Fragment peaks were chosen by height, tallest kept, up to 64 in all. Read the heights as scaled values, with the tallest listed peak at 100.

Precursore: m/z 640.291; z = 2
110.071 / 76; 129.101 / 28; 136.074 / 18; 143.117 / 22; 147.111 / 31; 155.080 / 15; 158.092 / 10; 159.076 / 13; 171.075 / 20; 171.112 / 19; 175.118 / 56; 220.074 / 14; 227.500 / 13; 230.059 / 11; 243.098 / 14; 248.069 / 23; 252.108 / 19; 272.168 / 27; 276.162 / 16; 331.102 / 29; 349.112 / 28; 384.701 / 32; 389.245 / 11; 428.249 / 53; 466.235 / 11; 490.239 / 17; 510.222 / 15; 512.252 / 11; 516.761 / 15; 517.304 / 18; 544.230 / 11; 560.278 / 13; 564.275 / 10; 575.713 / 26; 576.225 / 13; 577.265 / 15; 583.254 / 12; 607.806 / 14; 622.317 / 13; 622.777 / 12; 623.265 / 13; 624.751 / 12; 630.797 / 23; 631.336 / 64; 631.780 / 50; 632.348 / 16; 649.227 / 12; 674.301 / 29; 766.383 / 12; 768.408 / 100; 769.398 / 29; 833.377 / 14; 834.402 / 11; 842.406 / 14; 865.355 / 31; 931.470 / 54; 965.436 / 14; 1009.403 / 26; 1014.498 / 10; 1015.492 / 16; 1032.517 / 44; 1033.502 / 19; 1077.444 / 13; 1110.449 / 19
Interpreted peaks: 175.118 (y1+), 276.162 (y2+), 389.245 (y3+), 517.304 (y4+), 631.336 (y5+), 768.408 (y6+), 384.701 (y6++), 931.470 (y7+), 466.235 (y7++), 1032.517 (y8+), 516.761 (y8++), 560.278 (y9++), 248.069 (b2+), 349.112 (b3+), 649.227 (b5+), 158.092 (y1-NH3+), 1014.498 (y8-H2O+), 1015.492 (y8-NH3+), 230.059 (b2-H2O+), 331.102 (b3-H2O+), 544.230 (b9-H2O++), 220.074 (a2+), 631.780 (precursor-NH3++), 252.108 (int HN), 110.071 (H immonium), 136.074 (Y immonium)
Suggested sequence: C[Carbamidomethyl]STYHNQLTR
ID confidence: high, 99%
Share of listed intensity explained: 52%
Backbone bonds with an ion: 9 of 9
Taxon: Bos taurus
Order not shown by the fragments: none

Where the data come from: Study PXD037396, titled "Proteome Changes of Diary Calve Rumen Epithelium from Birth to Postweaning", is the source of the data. Organism(s): Bos taurus. Rumen epithelium ground in liquid nitrogen, lysed in urea buffer, reduced, alkylated, acetone precipitated, trypsin digested and C18 desalted. Label-free nanoLC-MS/MS on a C18 column with a Q Exactive HF, data-dependent top-40 HCD. The sample: strain: Holstein; material: rumen epithelium. Proteolysis: trypsin. Precursors were fragmented using HCD; instrument: Q Exactive HF.